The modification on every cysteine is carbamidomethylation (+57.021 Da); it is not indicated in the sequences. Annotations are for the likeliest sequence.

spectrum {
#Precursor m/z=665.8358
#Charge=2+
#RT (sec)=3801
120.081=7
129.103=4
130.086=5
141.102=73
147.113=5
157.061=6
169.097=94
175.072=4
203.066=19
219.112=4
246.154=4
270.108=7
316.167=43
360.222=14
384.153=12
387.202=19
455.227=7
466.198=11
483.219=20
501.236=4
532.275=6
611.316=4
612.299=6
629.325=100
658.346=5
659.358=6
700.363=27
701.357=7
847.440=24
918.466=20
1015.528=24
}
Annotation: [(147.113, "y1"), (360.222, "y3"), (532.275, "y5"), (629.325, "y6"), (700.363, "y7"), (847.440, "y8"), (918.466, "y9"), (1015.528, "y10"), (203.066, "b2"), (129.103, "y1-H2O"), (130.086, "y1-NH3"), (611.316, "y6-H2O"), (612.299, "y6-NH3"), (175.072, "a2"), (141.102, "internal PA-CO"), (169.097, "internal PA"), (219.112, "internal AF"), (270.108, "internal PGD"), (316.167, "internal PAF"), (384.153, "internal PGDN"), (387.202, "internal PAFA"), (483.219, "internal PGDNV"), (120.081, "immonium F")]
Possible identities:
#1 SDIPAFAPGDNVK (near certain, 99%)
PTMs: none | Molecular formula: C59H91N15O20 | Calculated monoisotopic mass: 1329.6565 Da | Precursor error: +0.4 ppm | Explained intensity: 92% | Bonds covered: 9 of 12 | Measured neutral mass: 1329.657 Da | Order not shown by the fragments: S1-D2, G9-D10, N11-V12

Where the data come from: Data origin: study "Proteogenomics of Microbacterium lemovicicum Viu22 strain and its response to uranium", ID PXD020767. Biological source: Microbacterium sp. LEw-1055. The sample: strain: Viu22. Proteins were cut into peptides with trypsin. These spectra were measured on Q Exactive HF.